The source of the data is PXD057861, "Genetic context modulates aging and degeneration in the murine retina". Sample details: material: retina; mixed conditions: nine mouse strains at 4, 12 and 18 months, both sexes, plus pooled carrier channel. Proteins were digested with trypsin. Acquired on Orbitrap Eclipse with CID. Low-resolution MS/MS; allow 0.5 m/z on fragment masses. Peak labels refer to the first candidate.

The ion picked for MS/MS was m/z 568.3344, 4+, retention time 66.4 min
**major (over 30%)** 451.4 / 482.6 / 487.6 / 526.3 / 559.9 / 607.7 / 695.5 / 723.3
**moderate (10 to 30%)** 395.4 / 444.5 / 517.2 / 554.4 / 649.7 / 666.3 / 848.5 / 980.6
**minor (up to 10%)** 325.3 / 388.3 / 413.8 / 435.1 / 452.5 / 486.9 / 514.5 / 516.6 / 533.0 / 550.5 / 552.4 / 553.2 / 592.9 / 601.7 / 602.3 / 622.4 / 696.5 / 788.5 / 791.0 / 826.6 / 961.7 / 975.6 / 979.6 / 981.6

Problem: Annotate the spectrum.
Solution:
* 395.4 = b5^3
* 413.8 = y4^2
* 444.5 = b6^3
* 451.4 = y1
* 452.5 = y1 13C
* 482.6 = b7^3
* 487.6 = b3^2
* 526.3 = b8^3
* 607.7 = b10^3
* 649.7 = y8^2
* 666.3 = b6^2
* 695.5 = y3
* 696.5 = y3 13C
* 723.3 = b7^2
* 788.5 = b8^2
* 826.6 = y4

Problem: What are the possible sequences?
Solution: [TMTpro]-HVK[TMTpro]PLFNMEDK[TMTpro] 98%